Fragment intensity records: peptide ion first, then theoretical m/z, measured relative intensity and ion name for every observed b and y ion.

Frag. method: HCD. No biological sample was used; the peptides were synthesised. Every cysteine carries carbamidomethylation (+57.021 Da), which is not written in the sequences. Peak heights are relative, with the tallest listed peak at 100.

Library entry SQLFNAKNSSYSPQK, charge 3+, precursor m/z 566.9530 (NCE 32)
147.113	14	y1
216.098	100	b2
275.171	2	y2
329.182	14	b3
372.224	47	y3
459.256	23	y4
519.764	10	y9++
555.283	10	y10++
612.304	33	y11++
622.320	16	y5
685.839	60	y12++
709.352	17	y6
742.381	100	y13++
796.384	20	y7
910.427	42	y8
1038.521	13	y9
1109.559	10	y10
1223.601	7	y11

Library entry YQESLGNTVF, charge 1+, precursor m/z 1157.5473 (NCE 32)
265.155	3	y2
292.129	100	b2
421.172	51	b3
508.204	28	b4
537.267	6	y5
621.288	10	b5
678.309	9	b6
792.352	7	b7
893.400	10	b8
992.468	3	b9

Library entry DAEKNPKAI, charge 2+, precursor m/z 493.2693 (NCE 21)
132.102	11	y1
187.071	38	b2
203.139	74	y2
316.114	21	b3
331.234	4	y3
335.716	16	y6++
392.203	57	b7++
400.237	40	y7++
427.722	100	b8++
428.287	35	y4
435.756	55	y8++
444.209	17	b4
542.330	36	y5
558.252	38	b5
655.305	5	b6
670.425	33	y6
783.400	57	b7
799.467	24	y7
854.437	6	b8